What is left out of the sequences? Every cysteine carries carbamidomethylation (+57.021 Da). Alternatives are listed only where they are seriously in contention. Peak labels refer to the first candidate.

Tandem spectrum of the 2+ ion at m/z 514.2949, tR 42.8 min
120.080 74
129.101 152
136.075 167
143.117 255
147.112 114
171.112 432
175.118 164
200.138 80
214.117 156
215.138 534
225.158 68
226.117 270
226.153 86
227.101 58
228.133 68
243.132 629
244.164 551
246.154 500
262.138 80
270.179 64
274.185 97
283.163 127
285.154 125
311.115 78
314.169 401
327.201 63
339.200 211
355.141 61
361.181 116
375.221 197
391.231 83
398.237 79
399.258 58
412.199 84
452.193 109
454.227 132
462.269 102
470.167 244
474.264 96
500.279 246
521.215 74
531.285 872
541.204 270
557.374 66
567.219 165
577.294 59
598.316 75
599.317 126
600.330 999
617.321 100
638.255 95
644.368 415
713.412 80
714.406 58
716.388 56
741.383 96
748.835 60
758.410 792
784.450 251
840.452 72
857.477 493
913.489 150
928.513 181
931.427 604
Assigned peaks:
  175.118 y1
  246.154 y2
  361.181 y3
  474.264 y4
  531.285 y5
  644.368 y6
  758.410 y7
  857.477 y8
  928.513 y9
  171.112 b2
  270.179 b3
  741.383 y7-17
  840.452 y8-17
  143.117 a2
  285.154 internal AVN
  327.201 internal VNL
  398.237 internal AVNL
Sequence: VAVNLGIDAR, 99%
Molecular formula: C44H78N14O14
Calculated mass: 1026.5822 Da
Bond coverage: 9 of 9
Observed mass: 1026.575 Da
Specificity: one end was not made by the enzyme

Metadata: Digestion of the proteins employed trypsin. These are HCD spectra acquired on Orbitrap Fusion Lumos.